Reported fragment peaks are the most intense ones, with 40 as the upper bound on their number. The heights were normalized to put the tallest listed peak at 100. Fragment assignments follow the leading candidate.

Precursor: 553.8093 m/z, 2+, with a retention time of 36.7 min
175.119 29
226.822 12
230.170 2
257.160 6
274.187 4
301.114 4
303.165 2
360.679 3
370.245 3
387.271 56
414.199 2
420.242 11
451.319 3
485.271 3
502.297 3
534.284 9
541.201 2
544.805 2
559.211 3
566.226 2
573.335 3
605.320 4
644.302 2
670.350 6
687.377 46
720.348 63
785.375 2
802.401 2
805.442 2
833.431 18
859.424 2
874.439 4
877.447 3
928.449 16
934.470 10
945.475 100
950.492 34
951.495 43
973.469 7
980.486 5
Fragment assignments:
m/z 175.119: y(1) +R
m/z 274.187: y(2) +V
m/z 387.271: y(3) +I
m/z 502.297: y(4) +D
m/z 573.335: y(5) +A
m/z 687.377: y(6) +N
m/z 420.242: b(1) +[TMTpro]-D
m/z 534.284: b(2) +N
m/z 605.320: b(3) +A
m/z 720.348: b(4) +D
m/z 833.431: b(5) +I
m/z 257.160: y(2)-NH3
m/z 370.245: y(3)-NH3
m/z 485.271: y(4)-NH3
m/z 670.350: y(6)-NH3
m/z 544.805: precursor-H2O++
m/z 301.114: int(NAD)
m/z 414.199: int(NADI)
Sequences that fit: {"[TMTpro]-DNADIVR": "99%"}
PTMs: a TMTpro tag on the N-terminus; Share of listed intensity explained: 51%; Bond coverage: 6 of 6; From protein: DNA polymerase III polC-type (polC, Q6ML77); Protein positions: 38-44

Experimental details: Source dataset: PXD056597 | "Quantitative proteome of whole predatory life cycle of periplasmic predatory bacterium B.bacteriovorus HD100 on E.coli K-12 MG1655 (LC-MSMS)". The sample material stems from Bdellovibrio bacteriovorus HD100. The study measures the proteome of the predatory bacterium Bdellovibrio bacteriovorus HD100 across its whole predatory life cycle on Escherichia coli K-12 MG1655 prey, sampling from 15 min to 7 h after mixing, plus attack-phase predator and prey-only controls. Each biological replicate (five in total) was TMTpro 18-plex labelled with a pooled reference, then fractionated at high pH before LC-MS/MS. Conditions of this sample: strain: HD100 and K-12 MG1655; material: cell pellet; genotype: wild type; medium: Ca/HEPES buffer. Proteins were proteolysed with trypsin. The experiment used Orbitrap Fusion Lumos as its mass spectrometer.